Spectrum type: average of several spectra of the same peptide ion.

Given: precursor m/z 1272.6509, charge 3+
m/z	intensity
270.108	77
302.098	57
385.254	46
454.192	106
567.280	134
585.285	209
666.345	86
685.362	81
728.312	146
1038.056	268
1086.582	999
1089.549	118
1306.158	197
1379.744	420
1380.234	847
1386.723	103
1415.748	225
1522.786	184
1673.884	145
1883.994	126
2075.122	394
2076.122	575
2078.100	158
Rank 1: AC(+57.02)LN(+0.98)DAVELAPGDTTLVPTGLAIHIADPSLAAMMLPR (prob. 60%)
Ion assignments: y3+ = 385.25, y10+ = 1086.58, y14+ = 1522.79, y20+ = 2075.12, y20++ = 1038.06, y27++ = 1379.74, int(PGD) = 270.11, int(N(+0.98)DA) = 302.10, int(PGDTTL) = 585.29, y27++ 13C = 1380.23, y20+ 13C = 2076.12

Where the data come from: Organism of origin: Escherichia coli. The spectra were recorded with HCD fragmentation.